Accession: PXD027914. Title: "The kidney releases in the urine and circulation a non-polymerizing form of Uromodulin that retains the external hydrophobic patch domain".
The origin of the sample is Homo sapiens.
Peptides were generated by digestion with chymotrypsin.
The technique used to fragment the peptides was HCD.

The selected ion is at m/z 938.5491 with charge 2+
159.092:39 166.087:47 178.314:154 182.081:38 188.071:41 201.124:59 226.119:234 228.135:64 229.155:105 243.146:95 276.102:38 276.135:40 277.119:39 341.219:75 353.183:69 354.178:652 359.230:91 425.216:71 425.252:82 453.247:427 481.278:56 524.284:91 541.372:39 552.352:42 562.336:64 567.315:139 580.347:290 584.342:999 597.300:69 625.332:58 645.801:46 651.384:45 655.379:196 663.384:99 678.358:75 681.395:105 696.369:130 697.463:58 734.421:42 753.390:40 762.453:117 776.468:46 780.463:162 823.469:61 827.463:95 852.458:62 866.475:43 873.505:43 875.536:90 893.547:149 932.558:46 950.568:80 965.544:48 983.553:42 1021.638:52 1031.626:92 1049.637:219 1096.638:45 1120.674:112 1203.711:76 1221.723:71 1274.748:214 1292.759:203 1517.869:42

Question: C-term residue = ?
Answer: Leucine or isoleucine, L/I.

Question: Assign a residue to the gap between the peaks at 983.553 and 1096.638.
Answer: Delta = 113.085; match: leucine or isoleucine (L/I) (residue mass 113.084).

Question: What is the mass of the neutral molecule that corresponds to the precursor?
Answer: 1875.084 Da, found by subtracting 1.00728 from the m/z and multiplying the difference by 2.

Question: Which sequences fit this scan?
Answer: (-17.03)-QLQKVTVLGVATAPQQVL
Match confidence: confident

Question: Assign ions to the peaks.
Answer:
y3: 359.230
y5: 584.342
y6: 655.379
y8: 827.463
y10: 983.553
y11: 1096.638
b3: 353.183
b4: 481.278
b5: 580.347
b6: 681.395
b7: 780.463
b8: 893.547
b9: 950.568
b10: 1049.637
b11: 1120.674
b12: 1221.723
b13: 1292.759
b15: 1517.869
b16 2+: 823.469
y3-H2O: 341.219
y5-NH3: 567.315
y10-H2O: 965.544
b5-H2O: 562.336
b6-H2O: 663.384
b8-H2O: 875.536
b9-H2O: 932.558
b10-H2O: 1031.626
b12-H2O: 1203.711
b13-H2O: 1274.748
a5: 552.352
a10: 1021.638
internal VT: 201.124
internal PQ: 226.119
internal QV: 228.135
internal PQQ: 354.178
internal APQQ: 425.216
internal PQQV: 453.247

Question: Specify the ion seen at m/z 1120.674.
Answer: For m/z 1120.674, the assignment is b11: the first 11 residues (QLQKVTVLGVA), charge 1+.